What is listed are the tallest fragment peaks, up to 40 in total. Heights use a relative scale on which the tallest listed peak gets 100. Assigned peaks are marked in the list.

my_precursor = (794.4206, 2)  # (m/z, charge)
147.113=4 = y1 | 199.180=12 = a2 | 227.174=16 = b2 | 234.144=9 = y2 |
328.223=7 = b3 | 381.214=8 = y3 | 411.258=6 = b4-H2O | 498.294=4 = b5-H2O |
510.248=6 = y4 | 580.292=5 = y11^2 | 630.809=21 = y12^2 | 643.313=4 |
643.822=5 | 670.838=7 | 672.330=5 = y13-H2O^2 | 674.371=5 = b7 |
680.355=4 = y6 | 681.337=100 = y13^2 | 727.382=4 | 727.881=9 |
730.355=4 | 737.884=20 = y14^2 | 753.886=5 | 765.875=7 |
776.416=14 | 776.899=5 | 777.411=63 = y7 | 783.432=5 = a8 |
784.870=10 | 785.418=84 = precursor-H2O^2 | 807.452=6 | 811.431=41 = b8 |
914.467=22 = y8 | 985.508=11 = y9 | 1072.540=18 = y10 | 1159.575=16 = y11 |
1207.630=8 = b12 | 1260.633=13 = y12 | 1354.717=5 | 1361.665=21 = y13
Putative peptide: ILTTSSAHPGLEFSK (0.99)
Theoretical neutral mass: 1586.8304 Da
Precursor mass error: -2.4 ppm
Explained intensity: 86%
Observed mass: 1586.827 Da
Order taken from the database: G10-L11

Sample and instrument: Sample conditions: run type: standard. Ion dissociation was performed by HCD. Sample: chemically synthesised peptides.